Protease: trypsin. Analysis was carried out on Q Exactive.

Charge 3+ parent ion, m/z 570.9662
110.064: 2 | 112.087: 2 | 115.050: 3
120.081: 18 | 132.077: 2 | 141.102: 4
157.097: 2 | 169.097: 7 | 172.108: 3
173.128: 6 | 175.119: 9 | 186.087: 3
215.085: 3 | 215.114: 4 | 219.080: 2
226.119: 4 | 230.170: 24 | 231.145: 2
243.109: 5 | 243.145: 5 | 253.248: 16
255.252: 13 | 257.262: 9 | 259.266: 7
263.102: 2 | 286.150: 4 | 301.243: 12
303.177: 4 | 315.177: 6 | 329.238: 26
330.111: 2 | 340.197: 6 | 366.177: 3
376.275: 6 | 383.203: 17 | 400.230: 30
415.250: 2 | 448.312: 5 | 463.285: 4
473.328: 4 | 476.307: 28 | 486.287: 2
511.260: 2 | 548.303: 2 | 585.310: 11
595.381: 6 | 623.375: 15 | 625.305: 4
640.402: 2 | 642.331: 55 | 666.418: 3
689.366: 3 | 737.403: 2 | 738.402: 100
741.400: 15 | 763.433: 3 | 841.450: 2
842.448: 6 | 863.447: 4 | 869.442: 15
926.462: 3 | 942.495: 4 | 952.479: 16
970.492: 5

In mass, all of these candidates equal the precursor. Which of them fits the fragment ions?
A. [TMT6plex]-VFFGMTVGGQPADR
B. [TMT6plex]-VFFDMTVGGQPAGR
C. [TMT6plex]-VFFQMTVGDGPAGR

B fits best. Matched fragment ions of the b and y series: 4 for A, 13 for B and 6 for C.

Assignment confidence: near certain, 99%
Annotated peaks: Imm-R-NH3 = 112.087, internal GG = 115.050, Imm-F = 120.081, internal PA-CO = 141.102, internal VG = 157.097, internal PA = 169.097, y1 = 175.119, internal GQ = 186.087, y2-NH3 = 215.114, internal QP = 226.119, cleaved tag = 230.170, internal GGQ = 243.109, internal FD = 263.102, y3-NH3 = 286.150, a1 = 301.243, y3 = 303.177, b1 = 329.238, y4-NH3 = 383.203, y4 = 400.230, a2 = 448.312, b2 = 476.307, y5-NH3 = 511.260, y6 = 585.310, a3 = 595.381, b3 = 623.375, y7-NH3 = 625.305, y7 = 642.331, b4 = 738.402, y8 = 741.400, a5 = 841.450, y9 = 842.448, b5 = 869.442, a6 = 942.495, b6-H2O = 952.479, b6 = 970.492